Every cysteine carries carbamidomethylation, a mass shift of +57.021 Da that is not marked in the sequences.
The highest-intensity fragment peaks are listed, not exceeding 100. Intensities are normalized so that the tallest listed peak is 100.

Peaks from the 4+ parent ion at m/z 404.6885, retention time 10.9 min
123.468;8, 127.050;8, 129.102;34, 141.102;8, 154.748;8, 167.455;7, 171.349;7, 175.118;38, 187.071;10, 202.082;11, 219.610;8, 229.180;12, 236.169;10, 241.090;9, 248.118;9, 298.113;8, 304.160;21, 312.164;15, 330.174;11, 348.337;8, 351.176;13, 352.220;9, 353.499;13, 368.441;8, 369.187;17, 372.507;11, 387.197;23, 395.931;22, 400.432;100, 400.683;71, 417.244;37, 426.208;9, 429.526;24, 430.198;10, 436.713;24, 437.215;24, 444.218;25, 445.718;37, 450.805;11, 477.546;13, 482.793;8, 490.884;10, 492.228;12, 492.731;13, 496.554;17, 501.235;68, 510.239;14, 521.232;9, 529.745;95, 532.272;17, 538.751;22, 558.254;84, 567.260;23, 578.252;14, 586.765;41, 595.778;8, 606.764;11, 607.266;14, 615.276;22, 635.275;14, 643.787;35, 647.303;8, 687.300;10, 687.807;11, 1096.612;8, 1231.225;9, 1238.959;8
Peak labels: -
Sequence: no peptide assigned
Precursor neutral mass: 1614.725 Da

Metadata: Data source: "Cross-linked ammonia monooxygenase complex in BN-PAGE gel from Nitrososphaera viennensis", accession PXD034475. The sample analysed here came from Nitrososphaera viennensis EN76. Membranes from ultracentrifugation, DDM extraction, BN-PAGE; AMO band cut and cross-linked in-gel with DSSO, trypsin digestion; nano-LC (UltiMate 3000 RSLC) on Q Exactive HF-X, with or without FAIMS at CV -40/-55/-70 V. Conditions of this sample: strain: EN76; material: membrane protein complex (ammonia monooxygenase band); treatment: DSSO cross-linking; medium: freshwater medium with ammonium chloride and pyruvate, continuous culture; extract: DDM membrane extract, BN-PAGE band 7. The proteins had been digested by trypsin. Note that fragmentation was by HCD.